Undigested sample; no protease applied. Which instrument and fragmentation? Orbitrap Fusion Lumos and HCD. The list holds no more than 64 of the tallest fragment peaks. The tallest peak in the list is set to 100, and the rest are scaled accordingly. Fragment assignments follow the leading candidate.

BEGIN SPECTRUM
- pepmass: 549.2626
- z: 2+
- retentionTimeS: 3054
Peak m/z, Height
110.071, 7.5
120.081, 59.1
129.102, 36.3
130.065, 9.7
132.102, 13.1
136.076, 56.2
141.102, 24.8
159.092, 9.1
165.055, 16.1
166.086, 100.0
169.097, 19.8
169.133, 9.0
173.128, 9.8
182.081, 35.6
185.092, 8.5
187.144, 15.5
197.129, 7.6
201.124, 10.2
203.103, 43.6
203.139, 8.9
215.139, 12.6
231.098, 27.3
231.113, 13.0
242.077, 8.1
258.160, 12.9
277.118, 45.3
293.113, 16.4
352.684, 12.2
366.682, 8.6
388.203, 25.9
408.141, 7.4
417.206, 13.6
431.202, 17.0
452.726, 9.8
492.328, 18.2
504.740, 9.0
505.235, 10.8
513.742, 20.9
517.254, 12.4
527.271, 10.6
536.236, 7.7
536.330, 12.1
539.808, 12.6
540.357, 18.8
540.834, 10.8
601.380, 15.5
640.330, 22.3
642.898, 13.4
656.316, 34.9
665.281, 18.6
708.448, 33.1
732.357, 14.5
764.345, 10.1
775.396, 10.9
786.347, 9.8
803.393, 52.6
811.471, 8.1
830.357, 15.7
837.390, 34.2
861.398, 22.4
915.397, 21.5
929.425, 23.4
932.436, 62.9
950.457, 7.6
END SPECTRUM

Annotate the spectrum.
y1 = 166.09, y6 = 830.36, y7 = 929.43, y8++ = 513.74, b2 = 169.10, b6 = 640.33, b7 = 803.39, b8 = 932.44, y2-H2O = 277.12, y8-H2O++ = 504.74, y8-NH3++ = 505.24, a2 = 141.10, a7 = 775.40, internal PV-CO = 169.13, internal PV = 197.13, internal EY = 293.11, internal DEY = 408.14, internal KDEY = 536.24, internal PVKDEY = 732.36, imm(F) = 120.08, imm(Y) = 136.08

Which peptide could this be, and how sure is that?
APVKDEYEF - 99%

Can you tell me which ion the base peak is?
Ion y1 is the peak at m/z 166.086: the last residue (F), charge 1+.

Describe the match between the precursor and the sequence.
A theoretical m/z of 549.2611 puts the error at +2.7 ppm.

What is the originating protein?
Ankyrin repeat domain-containing protein 11 (ANKRD11, Q6UB99), residues 341 to 349.

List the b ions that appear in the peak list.
b2, b6, b7 and b8.